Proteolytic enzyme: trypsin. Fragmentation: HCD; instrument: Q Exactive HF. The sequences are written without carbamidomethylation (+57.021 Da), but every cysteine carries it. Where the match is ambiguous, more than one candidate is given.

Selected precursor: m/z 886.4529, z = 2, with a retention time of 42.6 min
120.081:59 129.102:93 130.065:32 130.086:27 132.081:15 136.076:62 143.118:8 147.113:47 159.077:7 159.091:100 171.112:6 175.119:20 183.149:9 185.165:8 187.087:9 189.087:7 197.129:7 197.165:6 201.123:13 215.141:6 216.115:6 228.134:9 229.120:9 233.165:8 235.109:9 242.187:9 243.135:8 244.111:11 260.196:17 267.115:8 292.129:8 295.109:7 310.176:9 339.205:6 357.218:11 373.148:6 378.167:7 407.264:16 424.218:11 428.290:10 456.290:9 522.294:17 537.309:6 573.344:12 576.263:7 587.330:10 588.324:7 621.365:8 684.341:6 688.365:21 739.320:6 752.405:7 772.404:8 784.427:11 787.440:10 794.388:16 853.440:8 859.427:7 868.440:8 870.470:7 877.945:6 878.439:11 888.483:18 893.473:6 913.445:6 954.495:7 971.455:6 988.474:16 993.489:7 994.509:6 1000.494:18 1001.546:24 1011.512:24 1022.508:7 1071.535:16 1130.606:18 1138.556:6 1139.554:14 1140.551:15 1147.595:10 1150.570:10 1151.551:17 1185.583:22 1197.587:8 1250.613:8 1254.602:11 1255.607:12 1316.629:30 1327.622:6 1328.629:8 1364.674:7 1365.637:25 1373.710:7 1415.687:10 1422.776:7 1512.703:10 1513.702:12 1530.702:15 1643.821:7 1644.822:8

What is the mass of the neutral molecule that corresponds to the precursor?
1770.891 Da [(m/z − 1.00728) × 2].

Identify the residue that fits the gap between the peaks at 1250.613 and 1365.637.
The residue matching the gap of 115.024 is aspartate (D), residue mass 115.027.

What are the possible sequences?
KLDVMNASEYVDFIK (secure, 99%)

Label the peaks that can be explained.
y1 147.113
y2 260.196
y3 407.264
y4 522.294
y5 621.365
y6 784.427
y8 1000.494
y9 1071.535
y10 1185.583
y11 1316.629
y12 1415.687
y13 1530.702
y14 1643.821
b2 242.187
b3 357.218
b4 456.290
b5 587.330
b7 772.404
b8 859.427
b9 988.474
b10 1151.551
b10(2+) 576.263
b11 1250.613
b12 1365.637
b13 1512.703
y1-18 129.102
y1-17 130.086
y13-17 1513.702
b3-18 339.205
b6-17 684.341
b9-17 971.455
a4 428.290
parent-17(2+) 877.945
int(YVD) 378.167
imm. F 120.081
imm. Y 136.076
y14 M+1 1644.822

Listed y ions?
y1, y2, y3, y4, y5, y6, y8, y9, y10, y11, y12, y13 and y14.

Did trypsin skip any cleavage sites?
The chain stayed uncut after K1, which makes 1.

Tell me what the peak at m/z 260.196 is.
What appears at m/z 260.196 is y2, namely the last 2 residues (IK), charge 1+.

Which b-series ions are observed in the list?
b2, b3, b4, b5, b7, b8, b9, b10, b11, b12 and b13.